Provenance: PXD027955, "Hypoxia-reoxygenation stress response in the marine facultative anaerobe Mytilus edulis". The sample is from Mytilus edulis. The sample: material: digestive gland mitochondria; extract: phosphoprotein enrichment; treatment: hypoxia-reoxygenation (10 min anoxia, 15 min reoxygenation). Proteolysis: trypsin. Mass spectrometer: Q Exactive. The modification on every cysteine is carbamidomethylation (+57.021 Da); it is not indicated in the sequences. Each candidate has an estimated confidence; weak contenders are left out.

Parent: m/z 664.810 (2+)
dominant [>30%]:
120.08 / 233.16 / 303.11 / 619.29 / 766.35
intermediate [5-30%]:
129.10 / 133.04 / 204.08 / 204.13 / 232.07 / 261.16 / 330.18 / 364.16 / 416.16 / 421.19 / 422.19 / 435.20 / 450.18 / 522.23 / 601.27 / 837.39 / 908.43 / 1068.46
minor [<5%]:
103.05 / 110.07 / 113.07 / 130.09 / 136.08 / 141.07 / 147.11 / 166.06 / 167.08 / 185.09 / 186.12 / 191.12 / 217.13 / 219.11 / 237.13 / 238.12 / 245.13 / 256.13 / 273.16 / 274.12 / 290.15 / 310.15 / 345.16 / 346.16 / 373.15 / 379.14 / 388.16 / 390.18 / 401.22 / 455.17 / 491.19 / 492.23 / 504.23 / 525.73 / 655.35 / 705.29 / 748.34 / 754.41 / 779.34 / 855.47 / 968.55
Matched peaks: 120.08 is Imm-F; 129.10 is y1-H2O; 130.09 is y1-NH3; 133.04 is Imm-C(cam); 147.11 is y1; 167.08 is int PS-H2O; 185.09 is int PS; 186.12 is y2-H2O; 191.12 is int AF-CO; 204.08 is int CA-CO; 204.13 is y2; 217.13 is int FP-CO; 219.11 is int AF; 232.07 is int CA; 233.16 is a2; 238.12 is int PSA-H2O; 245.13 is int FP; 256.13 is int PSA; 261.16 is b2; 274.12 is int IC; 290.15 is int AAF; 303.11 is int CAA; 310.15 is y6^2+; 345.16 is int ICA; 346.16 is y3-H2O; 364.16 is y3; 416.16 is int PSAC; 421.19 is b3; 435.20 is y4; 450.18 is int CAAF; 492.23 is b4; 504.23 is y5-H2O; 522.23 is y5; 525.73 is y10-H2O^2+; 601.27 is y6-H2O; 619.29 is y6; 748.34 is y7-H2O; 766.35 is y7; 837.39 is y8; 908.43 is y9; 1068.46 is y10
Proposed sequence: FICAAFPSACGK
Chance of being right: 99%
Next best: none
Modifications: only the fixed ones
Elemental formula: C59H89N15O16S2
Calculated mass: 1327.6053 Da
Share of listed intensity explained: 89%
Cleavages seen: 10 of 11
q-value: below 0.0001
Precursor neutral mass: 1327.605 Da
Stretches of unproven order: F1-I2
Looks chimeric with: VHAENNNPFLTVTHLER/3 at m/z 664.34, with 237.13 is b2; 655.35 is y5; 754.41 is y6; 779.34 is b7; 855.47 is y7; 968.55 is y8